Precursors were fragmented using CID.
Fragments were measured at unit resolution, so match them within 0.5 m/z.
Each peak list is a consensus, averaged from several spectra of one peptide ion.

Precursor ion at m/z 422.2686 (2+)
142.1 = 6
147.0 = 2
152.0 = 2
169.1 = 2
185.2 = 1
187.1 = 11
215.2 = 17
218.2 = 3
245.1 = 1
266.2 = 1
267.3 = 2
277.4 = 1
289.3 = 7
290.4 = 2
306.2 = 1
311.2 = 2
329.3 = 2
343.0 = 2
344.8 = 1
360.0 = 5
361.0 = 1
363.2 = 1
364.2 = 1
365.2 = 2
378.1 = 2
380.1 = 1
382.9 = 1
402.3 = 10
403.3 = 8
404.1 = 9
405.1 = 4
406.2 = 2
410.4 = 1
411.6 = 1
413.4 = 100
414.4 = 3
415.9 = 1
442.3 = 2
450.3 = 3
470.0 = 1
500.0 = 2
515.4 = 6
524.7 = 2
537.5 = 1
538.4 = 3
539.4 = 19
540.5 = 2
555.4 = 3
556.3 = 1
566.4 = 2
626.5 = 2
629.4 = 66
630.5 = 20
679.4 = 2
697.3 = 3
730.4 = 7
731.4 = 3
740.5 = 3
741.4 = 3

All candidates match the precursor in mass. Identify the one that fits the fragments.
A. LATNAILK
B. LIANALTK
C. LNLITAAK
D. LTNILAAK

Answer: D

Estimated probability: 0.99
Ions assigned: 187.1 a2, 215.2 b2, 218.2 y2, 289.3 y3, 311.2 b3-H2O, 402.3 y4, 413.4 parent-H2O++, 515.4 y5, 538.4 b5-NH3, 555.4 b5, 556.3 b5 isotope, 629.4 y6, 630.5 y6 isotope, 697.3 b7, 730.4 y7, 731.4 y7 isotope